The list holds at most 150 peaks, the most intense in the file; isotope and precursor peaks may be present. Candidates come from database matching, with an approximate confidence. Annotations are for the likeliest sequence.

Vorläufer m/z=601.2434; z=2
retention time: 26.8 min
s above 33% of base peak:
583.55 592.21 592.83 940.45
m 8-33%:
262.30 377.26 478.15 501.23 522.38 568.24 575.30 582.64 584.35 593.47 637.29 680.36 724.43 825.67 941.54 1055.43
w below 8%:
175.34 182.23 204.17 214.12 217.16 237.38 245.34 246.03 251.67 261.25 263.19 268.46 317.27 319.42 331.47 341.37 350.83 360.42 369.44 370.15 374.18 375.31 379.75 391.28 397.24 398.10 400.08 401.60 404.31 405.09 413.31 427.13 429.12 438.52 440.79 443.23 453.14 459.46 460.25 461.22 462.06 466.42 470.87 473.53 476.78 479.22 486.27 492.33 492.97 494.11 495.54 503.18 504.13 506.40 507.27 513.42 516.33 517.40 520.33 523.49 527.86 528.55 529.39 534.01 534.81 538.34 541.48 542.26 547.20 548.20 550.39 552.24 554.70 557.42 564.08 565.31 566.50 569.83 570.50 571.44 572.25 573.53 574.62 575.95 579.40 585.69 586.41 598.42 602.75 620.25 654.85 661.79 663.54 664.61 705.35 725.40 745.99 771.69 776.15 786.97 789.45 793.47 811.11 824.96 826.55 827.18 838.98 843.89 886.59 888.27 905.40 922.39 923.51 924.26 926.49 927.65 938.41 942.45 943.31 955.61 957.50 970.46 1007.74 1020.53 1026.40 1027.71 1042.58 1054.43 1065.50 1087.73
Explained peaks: 262.30 = y2 or b2 | 377.26 = b3 | 391.28 = y3 | 460.25 = b4-H2O | 478.15 = b4 | 522.38 = y4 | 523.49 = y4 iso1 | 565.31 = b5 | 592.21 = precursor-H2O++ | 637.29 = y5 | 680.36 = b6 | 724.43 = y6 | 725.40 = y6 iso1 | 940.45 = y8 | 941.54 = y8 iso1 | 1054.43 = y9
Candidate: FNDTSDMESR - 0.99
PTMs: none | Calculated mass: 1200.4717 Da | Cleavages seen: 7 of 9 | Protein: Beta-galactosidase (SAMN02745229_02533, A0A1M5ZPK9) | Protein positions: 526-535 | Observed mass: 1200.472 Da | Residues the ladder does not order: E8-R10

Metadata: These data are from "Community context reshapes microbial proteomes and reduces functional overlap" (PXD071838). Protein cleavage by trypsin. Precursor fragmentation: CID. Expect fragment mass errors of up to 0.5 m/z.